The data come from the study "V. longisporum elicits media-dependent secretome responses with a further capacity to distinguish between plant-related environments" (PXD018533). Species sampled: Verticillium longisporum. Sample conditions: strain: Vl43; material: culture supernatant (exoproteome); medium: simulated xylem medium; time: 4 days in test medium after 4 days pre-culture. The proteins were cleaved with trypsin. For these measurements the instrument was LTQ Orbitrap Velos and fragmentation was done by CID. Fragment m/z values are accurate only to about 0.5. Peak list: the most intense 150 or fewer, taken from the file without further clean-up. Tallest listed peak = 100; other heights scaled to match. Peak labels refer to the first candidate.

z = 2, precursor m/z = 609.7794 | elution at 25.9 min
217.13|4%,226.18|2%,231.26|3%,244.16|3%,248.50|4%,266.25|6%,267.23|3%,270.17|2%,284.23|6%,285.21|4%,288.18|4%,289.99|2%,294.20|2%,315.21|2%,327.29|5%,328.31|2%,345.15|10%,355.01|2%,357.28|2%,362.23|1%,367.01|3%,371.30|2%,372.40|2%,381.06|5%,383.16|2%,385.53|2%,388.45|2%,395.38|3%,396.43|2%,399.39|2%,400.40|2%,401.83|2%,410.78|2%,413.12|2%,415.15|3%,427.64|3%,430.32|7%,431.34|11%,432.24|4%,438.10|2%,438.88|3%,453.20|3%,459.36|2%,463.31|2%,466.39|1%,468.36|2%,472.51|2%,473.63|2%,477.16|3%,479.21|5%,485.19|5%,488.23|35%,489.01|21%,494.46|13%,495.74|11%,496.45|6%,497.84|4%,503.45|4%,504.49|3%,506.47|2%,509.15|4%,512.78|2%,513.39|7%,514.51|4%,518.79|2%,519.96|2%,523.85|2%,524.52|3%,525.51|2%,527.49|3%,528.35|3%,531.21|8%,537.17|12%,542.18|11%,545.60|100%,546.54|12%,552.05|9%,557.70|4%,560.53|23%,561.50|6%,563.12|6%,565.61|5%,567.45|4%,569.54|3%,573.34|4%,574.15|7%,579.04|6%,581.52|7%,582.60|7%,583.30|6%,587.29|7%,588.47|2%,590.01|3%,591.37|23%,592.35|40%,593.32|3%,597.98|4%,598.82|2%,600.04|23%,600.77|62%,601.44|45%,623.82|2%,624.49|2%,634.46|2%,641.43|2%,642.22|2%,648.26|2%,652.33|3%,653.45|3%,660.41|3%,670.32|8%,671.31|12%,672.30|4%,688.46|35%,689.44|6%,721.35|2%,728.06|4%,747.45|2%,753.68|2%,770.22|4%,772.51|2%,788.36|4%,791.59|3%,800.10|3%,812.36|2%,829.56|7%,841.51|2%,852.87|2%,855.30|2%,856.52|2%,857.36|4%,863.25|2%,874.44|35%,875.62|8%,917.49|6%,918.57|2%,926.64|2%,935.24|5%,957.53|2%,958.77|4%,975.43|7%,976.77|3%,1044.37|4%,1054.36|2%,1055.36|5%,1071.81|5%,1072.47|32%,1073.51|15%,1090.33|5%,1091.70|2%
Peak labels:
| m/z | ion |
|---|---|
| 244.16 | b3+ |
| 284.23 | y2+ |
| 345.15 | b4+ |
| 431.34 | y3+ |
| 432.24 | y3+ isotope |
| 488.23 | y7++ |
| 531.21 | b5+ |
| 545.60 | y8++ |
| 600.77 | precursor-H2O++ |
| 670.32 | y5-H2O+ |
| 671.31 | y5-NH3+ |
| 672.30 | y5-NH3+ isotope |
| 688.46 | y5+ |
| 689.44 | y5+ isotope |
| 788.36 | b7+ |
| 857.36 | y6-NH3+ |
| 874.44 | y6+ |
| 875.62 | y6+ isotope |
| 917.49 | b8-H2O+ |
| 918.57 | b8-H2O+ isotope |
| 975.43 | y7+ |
| 1072.47 | b9+ |
Peptide matches:
  GADTWQEFHK, probability 0.99
Elemental formula: C55H75N15O17 | Neutral mass: 1217.544 Da | Order not shown by the fragments: G1-A2, Q6-E7